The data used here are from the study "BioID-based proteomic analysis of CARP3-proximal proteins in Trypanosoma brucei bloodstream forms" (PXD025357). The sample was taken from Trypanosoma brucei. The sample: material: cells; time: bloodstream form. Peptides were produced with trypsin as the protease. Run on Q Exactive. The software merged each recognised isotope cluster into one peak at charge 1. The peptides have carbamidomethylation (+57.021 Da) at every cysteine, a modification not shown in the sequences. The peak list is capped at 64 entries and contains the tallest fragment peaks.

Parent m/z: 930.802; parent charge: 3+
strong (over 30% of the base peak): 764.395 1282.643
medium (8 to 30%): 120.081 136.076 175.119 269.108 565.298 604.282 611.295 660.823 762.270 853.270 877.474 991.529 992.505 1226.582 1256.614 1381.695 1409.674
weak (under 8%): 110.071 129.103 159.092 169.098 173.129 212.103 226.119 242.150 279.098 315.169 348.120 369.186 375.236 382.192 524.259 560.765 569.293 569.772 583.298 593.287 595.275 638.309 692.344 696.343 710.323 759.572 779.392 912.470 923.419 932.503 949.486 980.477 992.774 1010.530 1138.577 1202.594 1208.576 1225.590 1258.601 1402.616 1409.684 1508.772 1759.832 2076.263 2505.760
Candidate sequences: {"MHLAASPASGGSASIAVGSFNIPYEVTR": 0.99}
Modified residues: none | Intensity explained: 65% | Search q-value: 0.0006 | Source protein: Glucose-6-phosphate isomerase (PGI, Q4GYJ4) | Position in protein: 10-37 | Protein's organism: Trypanosoma brucei | Neutral mass: 2789.384 Da
What each peak is:
mz,ion
110.071,immonium H
120.081,immonium F
136.076,immonium Y
169.098,int. PA
175.119,y1+
269.108,b2+
315.169,int. AVGS
375.236,y3+
382.192,b3+
524.259,b5+
560.765,b13-H2O++
569.772,b13++
593.287,b6-H2O+
604.282,b14-H2O++
611.295,b6+
660.823,b15-H2O++
696.343,b16-H2O++
764.395,y6+
779.392,b8+
877.474,y7+
980.477,b11+
991.529,y8+
1138.577,y9+
1208.576,b25++
1282.643,y11+
1381.695,y12+
1409.684,b16+
1508.772,b17+